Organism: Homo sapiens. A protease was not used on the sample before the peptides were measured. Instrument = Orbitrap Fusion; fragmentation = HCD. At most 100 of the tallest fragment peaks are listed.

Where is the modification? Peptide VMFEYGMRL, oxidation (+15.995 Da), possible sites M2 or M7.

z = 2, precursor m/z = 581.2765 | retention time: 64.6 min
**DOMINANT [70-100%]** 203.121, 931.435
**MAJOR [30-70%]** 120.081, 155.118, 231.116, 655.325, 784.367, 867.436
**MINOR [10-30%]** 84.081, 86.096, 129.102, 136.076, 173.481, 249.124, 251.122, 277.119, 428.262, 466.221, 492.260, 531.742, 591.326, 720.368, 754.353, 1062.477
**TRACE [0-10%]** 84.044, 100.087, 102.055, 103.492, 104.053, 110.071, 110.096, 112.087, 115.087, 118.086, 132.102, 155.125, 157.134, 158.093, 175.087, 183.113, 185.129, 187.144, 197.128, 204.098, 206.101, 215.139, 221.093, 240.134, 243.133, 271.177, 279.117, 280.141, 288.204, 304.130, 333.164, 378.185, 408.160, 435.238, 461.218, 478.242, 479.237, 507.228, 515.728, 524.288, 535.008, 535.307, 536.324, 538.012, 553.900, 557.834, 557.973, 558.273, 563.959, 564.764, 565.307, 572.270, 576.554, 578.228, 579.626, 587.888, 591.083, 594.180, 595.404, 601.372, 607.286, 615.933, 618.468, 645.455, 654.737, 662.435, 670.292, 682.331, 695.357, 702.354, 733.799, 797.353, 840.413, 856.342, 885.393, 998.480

Compatible with b2 at 231.116, y5 at 655.325 and y7 at 931.435: M7. Not compatible: M2. Site = M7; peptide = VMFEYGM(ox)RL.

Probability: 99%
What each peak is: 931.44 -> y7, 203.12 -> a2, 867.44 -> y7-CH4SO, 655.33 -> y5, 231.12 -> b2, 784.37 -> y6, 120.08 -> immonium F, 591.33 -> y5-CH4SO, 720.37 -> y6-CH4SO, 466.22 -> y7 2+, 492.26 -> y4, 86.10 -> immonium L/I, 136.08 -> immonium Y, 277.12 -> int. FE, 249.12 -> int. FE-CO, 251.12 -> int. MF-CO, 428.26 -> y4-CH4SO, 531.74 -> y8 2+, 1062.48 -> y8, 378.19 -> b3, 998.48 -> y8-CH4SO, 507.23 -> b4, 104.05 -> immonium M, 515.73 -> b8 2+, 572.27 -> precursor-H2O 2+, 670.29 -> b5, 288.20 -> y2, 84.04 -> immonium E-H2O, 271.18 -> y2-NH3, 279.12 -> int. MF, 102.06 -> immonium E, 856.34 -> b7-H2O, 132.10 -> y1, 435.24 -> y3, 408.16 -> int. MFE, 112.09 -> immonium R-NH3, 221.09 -> int. YG